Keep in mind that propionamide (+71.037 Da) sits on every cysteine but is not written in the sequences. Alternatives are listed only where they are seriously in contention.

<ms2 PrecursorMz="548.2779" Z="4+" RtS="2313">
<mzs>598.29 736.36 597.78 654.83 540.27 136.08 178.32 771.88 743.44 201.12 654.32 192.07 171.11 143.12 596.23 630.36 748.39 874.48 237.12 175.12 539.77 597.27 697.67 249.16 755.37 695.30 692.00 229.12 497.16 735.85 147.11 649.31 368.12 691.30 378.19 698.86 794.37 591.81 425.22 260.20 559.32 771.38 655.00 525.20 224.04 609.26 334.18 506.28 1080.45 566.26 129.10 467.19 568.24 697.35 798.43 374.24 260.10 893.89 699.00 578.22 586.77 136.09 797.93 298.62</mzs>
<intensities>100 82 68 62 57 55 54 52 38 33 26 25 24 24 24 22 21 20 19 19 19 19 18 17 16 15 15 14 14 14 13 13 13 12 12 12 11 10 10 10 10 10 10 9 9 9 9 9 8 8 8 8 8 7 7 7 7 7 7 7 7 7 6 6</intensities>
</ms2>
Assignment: VEDDHVVVDGNHMLAGQNLK
Chance of being right: 90%
Modifications: none
Chemical formula: C92H148N28O32S
Monoisotopic mass: 2189.0535 Da
Error: +13.2 ppm
Explained intensity: 29%
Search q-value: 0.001
Neutral mass: 2189.082 Da
Specificity: one end was not made by the enzyme
Ions assigned: y1 (147.11), y2 (260.20), y3 (374.24), y5 (559.32), y6 (630.36), y7 (743.44), y8 (874.48), y9++ (506.28), y11++ (591.81), y12++ (649.31), y13++ (698.86), y14++ (748.39), y15++ (797.93), y19+++ (697.67), b2 (229.12), b5 (596.23), b5++ (298.62), b6 (695.30), b7 (794.37), y1-H2O (129.10), b5-H2O (578.22), a2 (201.12), a5 (568.24), internal DDH (368.12), internal DDHV (467.19), internal EDDH (497.16), y15++ M+1 (798.43)

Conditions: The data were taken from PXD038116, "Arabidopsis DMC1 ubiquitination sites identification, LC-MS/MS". The sample: organism: Arabidopsis thaliana; material: recombinant DMC1 protein purified from Escherichia coli; treatment: in vitro ubiquitination assay. Proteins were cut into peptides with trypsin. Mass spectrometer: Orbitrap Fusion Lumos.